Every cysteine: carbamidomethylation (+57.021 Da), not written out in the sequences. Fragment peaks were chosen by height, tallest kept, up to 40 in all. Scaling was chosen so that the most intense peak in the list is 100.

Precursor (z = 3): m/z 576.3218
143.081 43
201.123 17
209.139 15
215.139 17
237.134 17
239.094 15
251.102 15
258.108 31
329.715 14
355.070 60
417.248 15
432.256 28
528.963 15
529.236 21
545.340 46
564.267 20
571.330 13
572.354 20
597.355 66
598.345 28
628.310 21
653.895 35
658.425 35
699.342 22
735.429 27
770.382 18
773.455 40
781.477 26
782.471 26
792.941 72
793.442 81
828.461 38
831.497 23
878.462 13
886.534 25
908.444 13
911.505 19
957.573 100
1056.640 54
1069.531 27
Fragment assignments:
- 143.081: b2
- 209.139: int(HV-CO)
- 237.134: int(HV)
- 258.108: b3
- 329.715: y5^2+
- 432.256: y3
- 528.963: y13^3+
- 545.340: y4
- 597.355: y10^2+
- 653.895: y11^2+
- 658.425: y5
- 735.429: y12^2+
- 770.382: b7
- 773.455: y6
- 792.941: y13^2+
- 793.442: y13^2+ isotope
- 828.461: y14^2+
- 886.534: y7
- 957.573: y8
- 1056.640: y9
- 1069.531: b10
Candidate: AADYLHVALDLLERK
P(correct): 99%
Mods: none
Formula: C78H127N21O23
Calculated mass: 1725.9414 Da
Mass error: +1.3 ppm
Backbone bonds with an ion: 12 of 14
From protein: Myeloperoxidase (MPO, P05164)

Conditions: Sample: Homo sapiens. Recorded for this sample: strain: NB4; material: cells; medium: RPMI-1640; method: label-free nanoLC-MS/MS, Q Exactive, Top10 HCD. For digestion, trypsin was used. MS/MS fragmentation: HCD.